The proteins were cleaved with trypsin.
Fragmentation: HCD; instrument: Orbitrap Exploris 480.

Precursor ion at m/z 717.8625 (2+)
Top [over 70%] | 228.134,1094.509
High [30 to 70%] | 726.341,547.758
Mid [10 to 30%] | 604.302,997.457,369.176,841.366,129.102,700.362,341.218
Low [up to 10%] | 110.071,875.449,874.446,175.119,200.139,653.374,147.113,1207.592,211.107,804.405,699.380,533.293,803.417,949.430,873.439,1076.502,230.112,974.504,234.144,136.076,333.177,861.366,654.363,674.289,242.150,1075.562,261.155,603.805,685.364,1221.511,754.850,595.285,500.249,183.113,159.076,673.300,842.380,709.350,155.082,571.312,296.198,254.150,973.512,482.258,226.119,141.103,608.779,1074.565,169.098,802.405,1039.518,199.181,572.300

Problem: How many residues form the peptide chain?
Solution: The peptide has 13 residues.

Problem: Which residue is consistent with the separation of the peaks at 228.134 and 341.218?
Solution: Delta = 113.084; match: leucine or isoleucine (L/I) (residue mass 113.084).

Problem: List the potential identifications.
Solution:
#1 LNLPGVDPEHESK (99%)

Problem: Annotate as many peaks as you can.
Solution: 147.113 y1; 234.144 y2; 500.249 y4; 726.341 y6; 841.366 y7; 997.457 y9; 1094.509 y10; 547.758 y10++; 1207.592 y11; 604.302 y11++; 228.134 b2; 341.218 b3; 129.102 y1-H2O; 1076.502 y10-H2O; 211.107 b2-NH3; 200.139 a2; 709.350 precursor-NH3++; 155.082 int(PG); 254.150 int(PGV); 369.176 int(PGVD); 110.071 immonium H

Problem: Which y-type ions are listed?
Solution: y1, y2, y4, y6, y7, y9, y10 and y11.

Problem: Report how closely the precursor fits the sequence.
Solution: Since the calculated m/z is 717.8648, the error works out to -3.2 ppm.

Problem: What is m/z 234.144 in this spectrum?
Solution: m/z 234.144 is due to y2, that is, the last 2 residues (SK), charge 1+.

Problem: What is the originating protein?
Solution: Glycerol phosphatase (RL1988, Q1MHT0, Rhizobium johnstonii), residues 65 to 77 (shared; other genes: 10).